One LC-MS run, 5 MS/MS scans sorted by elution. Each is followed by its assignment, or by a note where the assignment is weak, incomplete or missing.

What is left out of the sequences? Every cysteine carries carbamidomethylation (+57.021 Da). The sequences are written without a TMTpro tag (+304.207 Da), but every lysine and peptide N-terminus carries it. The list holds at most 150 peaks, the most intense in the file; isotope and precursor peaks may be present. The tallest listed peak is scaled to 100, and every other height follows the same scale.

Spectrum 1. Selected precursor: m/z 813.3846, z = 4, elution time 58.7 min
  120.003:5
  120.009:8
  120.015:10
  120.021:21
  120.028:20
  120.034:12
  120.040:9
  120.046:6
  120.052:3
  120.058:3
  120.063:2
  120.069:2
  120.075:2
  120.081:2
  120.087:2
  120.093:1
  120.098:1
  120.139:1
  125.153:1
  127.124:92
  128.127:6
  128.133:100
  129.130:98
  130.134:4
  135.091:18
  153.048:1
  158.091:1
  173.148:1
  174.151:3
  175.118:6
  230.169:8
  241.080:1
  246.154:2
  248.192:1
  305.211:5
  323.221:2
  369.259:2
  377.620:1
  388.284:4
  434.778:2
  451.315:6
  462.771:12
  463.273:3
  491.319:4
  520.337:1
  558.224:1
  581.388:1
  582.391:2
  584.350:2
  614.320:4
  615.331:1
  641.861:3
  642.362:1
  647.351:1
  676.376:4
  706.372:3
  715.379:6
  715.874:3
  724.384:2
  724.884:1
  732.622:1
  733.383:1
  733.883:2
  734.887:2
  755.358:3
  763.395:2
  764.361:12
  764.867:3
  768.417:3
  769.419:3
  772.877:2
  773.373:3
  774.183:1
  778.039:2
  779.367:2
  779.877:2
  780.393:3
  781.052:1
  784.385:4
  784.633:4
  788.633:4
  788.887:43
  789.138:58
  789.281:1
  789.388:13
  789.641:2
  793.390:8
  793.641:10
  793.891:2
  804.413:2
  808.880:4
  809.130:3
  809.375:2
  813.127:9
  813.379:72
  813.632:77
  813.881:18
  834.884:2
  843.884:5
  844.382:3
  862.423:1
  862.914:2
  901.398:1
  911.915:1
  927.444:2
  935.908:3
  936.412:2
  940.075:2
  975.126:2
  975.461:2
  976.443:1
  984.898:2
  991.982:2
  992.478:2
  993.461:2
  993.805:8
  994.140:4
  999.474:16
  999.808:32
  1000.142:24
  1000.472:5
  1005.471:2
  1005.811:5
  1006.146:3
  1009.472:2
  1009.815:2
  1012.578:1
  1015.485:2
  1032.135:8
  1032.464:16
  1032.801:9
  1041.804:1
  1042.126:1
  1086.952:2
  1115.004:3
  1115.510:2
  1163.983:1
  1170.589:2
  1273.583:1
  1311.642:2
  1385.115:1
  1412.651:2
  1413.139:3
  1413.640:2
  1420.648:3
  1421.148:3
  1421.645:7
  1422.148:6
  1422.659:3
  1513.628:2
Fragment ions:
y1+ +K 451.315
y3+++ +ER 246.154
y5++ +TS 462.771
y7+ +MD 1170.589
y10++ +EEE 779.367
y11++ +E 843.884
y12++ +D 901.398
y13++ +S(ph) 984.898
b1++ +K 369.259
b2++ +M 434.778
b3++ +L 491.319
b5++ +GE 584.350
b6++ +D 641.861
b10++ 911.915
b11++ +E 976.443
b14++ +EMD 1163.983
y11-H2O++ 834.884
y13-H3PO4++ 935.908
b7-H3PO4++ 676.376
b8-H3PO4++ 733.883
b11-H3PO4++ 927.444
b14-H3PO4++ 1115.004
prec-H3PO4++++ 788.887
prec-H2O++++ 808.880
prec-NH3++++ 809.130
prec++++ 813.379
cleaved tag 305.211
reporter 127.124
reporter 128.127
reporter 128.133
reporter 129.130
reporter 130.134
y5++ 13C 463.273
b6++ 13C 642.362
prec-H3PO4++++ 13C 789.138
prec-H3PO4++++ 13C2 789.388
prec-H3PO4++++ 13C3 789.641
prec-NH3++++ 13C 809.375
prec++++ 13C 813.632
prec++++ 13C2 813.881
y11++ 13C 844.382
y13-H3PO4++ 13C 936.412
b14-H3PO4++ 13C 1115.510
Proposed peptides: {"KMLGEDS(ph)DEEEEMDTSERK": "99%"}

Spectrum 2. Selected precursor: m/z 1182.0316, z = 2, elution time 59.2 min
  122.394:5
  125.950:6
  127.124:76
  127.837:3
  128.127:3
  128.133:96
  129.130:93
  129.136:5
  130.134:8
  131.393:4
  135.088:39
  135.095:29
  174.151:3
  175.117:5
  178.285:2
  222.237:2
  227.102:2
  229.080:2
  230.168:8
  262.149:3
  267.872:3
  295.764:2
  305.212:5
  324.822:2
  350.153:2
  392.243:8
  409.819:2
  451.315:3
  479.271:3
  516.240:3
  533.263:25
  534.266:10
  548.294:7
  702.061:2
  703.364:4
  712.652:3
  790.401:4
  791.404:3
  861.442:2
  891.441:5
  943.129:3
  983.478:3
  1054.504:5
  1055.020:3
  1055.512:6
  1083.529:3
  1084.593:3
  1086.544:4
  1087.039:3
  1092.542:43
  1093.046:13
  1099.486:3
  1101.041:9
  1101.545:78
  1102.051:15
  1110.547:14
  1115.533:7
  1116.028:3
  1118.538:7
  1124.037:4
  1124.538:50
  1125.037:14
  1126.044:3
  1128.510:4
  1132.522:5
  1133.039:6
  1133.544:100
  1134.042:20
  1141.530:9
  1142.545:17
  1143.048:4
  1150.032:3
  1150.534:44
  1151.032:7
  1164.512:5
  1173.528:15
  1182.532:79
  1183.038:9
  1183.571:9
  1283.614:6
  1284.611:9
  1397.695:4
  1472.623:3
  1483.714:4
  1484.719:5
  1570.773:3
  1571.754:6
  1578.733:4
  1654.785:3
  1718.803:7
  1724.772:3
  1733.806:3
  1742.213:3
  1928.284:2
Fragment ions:
y1+ +R 175.117
y2+ +S 262.149
y5+ +PSS 533.263
y7+ +GI 703.364
y8+ +S 790.401
y9+ +T 891.441
y10+ +Y 1054.504
y13+ +TGA 1283.614
y15+ +SL 1483.714
y16+ +S 1570.773
b1+ +S 392.243
b2+ +S 479.271
b11+ 1472.623
y5-NH3+ 516.240
b3-H3PO4+ 548.294
b8-H3PO4+ 1083.529
prec-H3PO4++ 1133.039
prec-CH4SO++ 1150.032
prec-NH3++ 1173.528
cleaved tag 305.212
reporter 127.124
reporter 128.127
reporter 128.133
reporter 129.130
reporter 129.136
reporter 130.134
y5+ 13C 534.266
y8+ 13C 791.404
y10+ 13C 1055.512
y13+ 13C 1284.611
y15+ 13C 1484.719
Proposed peptides: {"SSS(ph)M(ox)SSLTGAYTSGIPSSSR": "85%", "SSSM(ox)S(ph)SLTGAYTSGIPSSSR": "5%"}
The doubt is over which residue is modified.

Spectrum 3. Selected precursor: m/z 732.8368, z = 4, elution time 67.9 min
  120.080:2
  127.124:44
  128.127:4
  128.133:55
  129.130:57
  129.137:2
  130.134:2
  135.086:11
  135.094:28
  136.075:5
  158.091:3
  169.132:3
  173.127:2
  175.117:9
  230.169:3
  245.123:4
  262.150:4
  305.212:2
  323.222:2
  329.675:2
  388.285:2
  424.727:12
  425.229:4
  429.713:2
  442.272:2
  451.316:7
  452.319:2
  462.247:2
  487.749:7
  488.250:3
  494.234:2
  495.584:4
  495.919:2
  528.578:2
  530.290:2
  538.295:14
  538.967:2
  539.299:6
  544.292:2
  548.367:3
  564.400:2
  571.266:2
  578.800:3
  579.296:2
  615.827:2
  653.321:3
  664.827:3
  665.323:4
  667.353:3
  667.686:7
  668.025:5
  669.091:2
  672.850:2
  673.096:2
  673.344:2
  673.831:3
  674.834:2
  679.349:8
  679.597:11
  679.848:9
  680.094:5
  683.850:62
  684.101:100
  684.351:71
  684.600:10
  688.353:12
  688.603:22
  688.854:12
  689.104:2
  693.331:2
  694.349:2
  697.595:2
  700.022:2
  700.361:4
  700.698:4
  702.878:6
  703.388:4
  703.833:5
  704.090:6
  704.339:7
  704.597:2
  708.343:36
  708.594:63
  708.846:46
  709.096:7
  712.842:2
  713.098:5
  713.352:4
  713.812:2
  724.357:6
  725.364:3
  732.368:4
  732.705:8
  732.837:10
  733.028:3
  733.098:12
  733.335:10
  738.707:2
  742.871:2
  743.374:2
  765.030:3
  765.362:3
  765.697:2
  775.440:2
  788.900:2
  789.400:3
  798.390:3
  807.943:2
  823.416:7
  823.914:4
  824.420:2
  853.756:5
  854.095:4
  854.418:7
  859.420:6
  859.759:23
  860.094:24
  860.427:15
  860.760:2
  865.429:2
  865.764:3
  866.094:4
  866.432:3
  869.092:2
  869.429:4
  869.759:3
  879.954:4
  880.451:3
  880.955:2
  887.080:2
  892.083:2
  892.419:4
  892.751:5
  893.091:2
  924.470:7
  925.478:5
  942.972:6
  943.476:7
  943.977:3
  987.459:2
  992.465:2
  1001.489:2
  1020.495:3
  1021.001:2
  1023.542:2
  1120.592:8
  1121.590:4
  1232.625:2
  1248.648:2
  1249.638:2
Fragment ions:
y1+ +R 175.117
y2+ +S 262.150
y4+ +YI 538.295
y5+ +D 653.321
y6+ +A 724.357
y7+ +V 823.416
y8+ +T 924.470
y9+ +V 1023.542
y10+ +P 1120.592
y11+ +Q 1248.648
y12++ +R 702.878
y14++ +GD 788.900
b5++ 424.727
y1-NH3+ 158.091
y2-NH3+ 245.123
y11-H2O++ 615.827
y16-H3PO4++ 879.954
b7-H3PO4++ 487.749
b8-H3PO4++ 544.292
b11-H3PO4++ 713.812
prec-H3PO4++++ 708.343
prec++++ 732.837
imm Y 136.075
cleaved tag 305.212
reporter 127.124
reporter 128.127
reporter 128.133
reporter 129.130
reporter 129.137
reporter 130.134
b5++ 13C 425.229
b7-H3PO4++ 13C 488.250
y4+ 13C 539.299
prec-H3PO4++++ 13C 708.594
prec-H3PO4++++ 13C2 708.846
prec-H3PO4++++ 13C3 709.096
y6+ 13C 725.364
y14++ 13C 789.400
y7+ 13C 824.420
y16-H3PO4++ 13C 880.451
y16-H3PO4++ 13C2 880.955
y8+ 13C 925.478
y10+ 13C 1121.590
Proposed peptides: {"GNRTDGS(ph)IS(ph)GDRQPVTVADYISR": "95%", "GNRT(ph)DGSIS(ph)GDRQPVTVADYISR": "5%"}
The doubt is over which residue is modified.

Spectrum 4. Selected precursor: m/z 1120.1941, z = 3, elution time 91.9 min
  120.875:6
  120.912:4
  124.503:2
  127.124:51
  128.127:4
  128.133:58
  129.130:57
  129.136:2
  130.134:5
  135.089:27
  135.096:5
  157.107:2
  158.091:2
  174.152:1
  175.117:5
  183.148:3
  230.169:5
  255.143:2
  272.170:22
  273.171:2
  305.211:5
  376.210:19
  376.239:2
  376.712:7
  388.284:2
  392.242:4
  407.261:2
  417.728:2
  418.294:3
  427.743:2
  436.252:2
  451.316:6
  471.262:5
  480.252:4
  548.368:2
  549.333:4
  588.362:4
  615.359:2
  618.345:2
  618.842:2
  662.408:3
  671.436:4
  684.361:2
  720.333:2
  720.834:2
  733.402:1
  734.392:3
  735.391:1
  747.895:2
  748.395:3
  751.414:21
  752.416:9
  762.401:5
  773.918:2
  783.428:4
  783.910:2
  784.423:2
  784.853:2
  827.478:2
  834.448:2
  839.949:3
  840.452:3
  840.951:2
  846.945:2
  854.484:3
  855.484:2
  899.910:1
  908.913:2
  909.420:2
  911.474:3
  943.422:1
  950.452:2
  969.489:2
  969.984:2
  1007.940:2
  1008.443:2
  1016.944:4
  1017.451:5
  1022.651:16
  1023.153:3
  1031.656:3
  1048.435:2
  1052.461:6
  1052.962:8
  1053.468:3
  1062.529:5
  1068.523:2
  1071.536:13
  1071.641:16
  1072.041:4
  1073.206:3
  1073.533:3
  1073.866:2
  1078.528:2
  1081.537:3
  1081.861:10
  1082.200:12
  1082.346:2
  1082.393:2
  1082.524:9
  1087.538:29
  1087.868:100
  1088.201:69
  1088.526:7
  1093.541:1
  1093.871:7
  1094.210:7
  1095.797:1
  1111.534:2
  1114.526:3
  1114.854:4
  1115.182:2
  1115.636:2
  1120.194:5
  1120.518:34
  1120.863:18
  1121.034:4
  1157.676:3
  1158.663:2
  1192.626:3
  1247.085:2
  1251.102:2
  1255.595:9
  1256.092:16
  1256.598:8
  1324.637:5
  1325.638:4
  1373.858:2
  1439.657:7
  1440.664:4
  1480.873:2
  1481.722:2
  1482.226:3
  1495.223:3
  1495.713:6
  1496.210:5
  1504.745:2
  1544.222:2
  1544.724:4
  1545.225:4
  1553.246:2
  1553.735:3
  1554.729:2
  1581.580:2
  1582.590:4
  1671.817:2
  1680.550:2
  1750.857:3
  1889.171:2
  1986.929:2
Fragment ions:
y1+ +R 175.117
y2+ +P 272.170
y6+ 751.414
y6++ 376.210
b4+ 762.401
b7+ +VSN 1062.529
b9+ +FD 1324.637
b10+ +D 1439.657
b10++ 720.333
b11++ +E 784.853
b13++ +FT 908.913
b15++ +SE 1016.944
b16++ +A 1052.461
b24++ 1544.222
y1-H2O+ 157.107
y1-NH3+ 158.091
y2-NH3+ 255.143
y6-H2O+ 733.402
y6-NH3+ 734.392
y7-H3PO4+ 834.448
y7-H3PO4++ 417.728
y10-H3PO4+ 1157.676
y15-H3PO4++ 846.945
y16-H3PO4++ 911.474
b13-H2O++ 899.910
b14-H2O++ 943.422
b15-H2O++ 1007.940
b20-H3PO4++ 1255.595
b24-H3PO4++ 1495.223
prec-H3PO4+++ 1087.538
prec-NH3+++ 1114.526
prec+++ 1120.194
int. PPRE 480.252
cleaved tag 305.211
reporter 127.124
reporter 128.127
reporter 128.133
reporter 129.130
reporter 129.136
reporter 130.134
y2+ 13C 273.171
y6++ 13C 376.712
b10++ 13C 720.834
y6-NH3+ 13C 735.391
y6+ 13C 752.416
b13++ 13C 909.420
b15-H2O++ 13C 1008.443
b15++ 13C 1017.451
b16++ 13C 1052.962
b16++ 13C2 1053.468
prec-H3PO4+++ 13C 1087.868
prec-H3PO4+++ 13C2 1088.201
prec-H3PO4+++ 13C3 1088.526
prec-NH3+++ 13C 1114.854
prec-NH3+++ 13C2 1115.182
b20-H3PO4++ 13C 1256.092
b20-H3PO4++ 13C2 1256.598
b9+ 13C 1325.638
b10+ 13C 1440.664
b24-H3PO4++ 13C 1495.713
b24-H3PO4++ 13C2 1496.210
b24++ 13C 1544.724
b24++ 13C2 1545.225
Proposed peptides: {"GREDVSNFDDEFTSEAPILT(ph)PPREPR": "90%"}

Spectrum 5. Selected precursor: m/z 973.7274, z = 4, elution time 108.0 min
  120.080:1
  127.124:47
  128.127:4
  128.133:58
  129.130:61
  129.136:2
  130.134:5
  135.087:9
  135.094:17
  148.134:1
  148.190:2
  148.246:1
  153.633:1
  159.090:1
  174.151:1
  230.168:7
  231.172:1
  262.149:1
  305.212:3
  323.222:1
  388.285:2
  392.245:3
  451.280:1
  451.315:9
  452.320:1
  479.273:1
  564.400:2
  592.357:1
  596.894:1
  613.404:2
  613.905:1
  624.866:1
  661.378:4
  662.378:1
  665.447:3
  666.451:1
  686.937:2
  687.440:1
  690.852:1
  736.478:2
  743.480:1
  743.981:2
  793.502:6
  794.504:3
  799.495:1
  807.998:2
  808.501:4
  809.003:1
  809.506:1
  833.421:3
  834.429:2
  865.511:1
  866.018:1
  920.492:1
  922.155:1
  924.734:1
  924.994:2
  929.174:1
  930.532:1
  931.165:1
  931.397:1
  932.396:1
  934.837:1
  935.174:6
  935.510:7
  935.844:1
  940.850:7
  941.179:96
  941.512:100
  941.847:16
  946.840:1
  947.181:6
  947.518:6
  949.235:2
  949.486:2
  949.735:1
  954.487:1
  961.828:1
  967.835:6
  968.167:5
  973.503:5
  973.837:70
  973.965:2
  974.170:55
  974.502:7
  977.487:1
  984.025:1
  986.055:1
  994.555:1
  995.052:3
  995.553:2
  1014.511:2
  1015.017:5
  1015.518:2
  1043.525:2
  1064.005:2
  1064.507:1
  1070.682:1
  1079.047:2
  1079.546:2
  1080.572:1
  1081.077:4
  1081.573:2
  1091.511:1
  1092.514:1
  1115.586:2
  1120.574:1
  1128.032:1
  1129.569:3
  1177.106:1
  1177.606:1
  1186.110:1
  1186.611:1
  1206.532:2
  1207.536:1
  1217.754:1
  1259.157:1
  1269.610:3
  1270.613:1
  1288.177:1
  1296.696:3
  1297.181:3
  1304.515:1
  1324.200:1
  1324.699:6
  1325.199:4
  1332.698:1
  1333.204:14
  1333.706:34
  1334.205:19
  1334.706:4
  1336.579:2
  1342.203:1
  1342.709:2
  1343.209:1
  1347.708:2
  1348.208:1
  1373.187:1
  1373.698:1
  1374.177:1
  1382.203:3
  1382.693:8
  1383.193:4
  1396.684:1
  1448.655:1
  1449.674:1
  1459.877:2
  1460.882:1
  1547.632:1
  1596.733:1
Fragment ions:
y2+ +SR 262.149
y12+ 1269.610
y13+ +I 1382.693
b6++ 596.894
prec-H3PO4++++ 949.235
imm F 120.080
imm W 159.090
cleaved tag 305.212
reporter 127.124
reporter 128.127
reporter 128.133
reporter 129.130
reporter 129.136
reporter 130.134
prec-H3PO4++++ 13C 949.486
prec-H3PO4++++ 13C2 949.735
y12+ 13C 1270.613
Proposed peptides: {"KASALLFSS(ph)DEEDQWNIPASQTHLASDSR": "30%", "KASALLFS(ph)SDEEDQWNIPASQTHLASDSR": "25%"}
The doubt is over which residue is modified.

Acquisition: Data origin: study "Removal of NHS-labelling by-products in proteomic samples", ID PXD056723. Species in the dataset: Homo sapiens and Bos taurus. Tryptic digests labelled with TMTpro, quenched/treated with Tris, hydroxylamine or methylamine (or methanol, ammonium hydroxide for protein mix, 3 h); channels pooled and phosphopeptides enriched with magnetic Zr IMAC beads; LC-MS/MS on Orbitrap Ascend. Sample details: strain: Expi293; material: cell line tryptic peptides; treatment: pooled quench conditions; extract: phosphopeptide enriched (Zr IMAC); pooled channels: Tris, hydroxylamine, methylamine quench. Digestion protease: trypsin. Fragmentation: HCD; instrument: Orbitrap Ascend.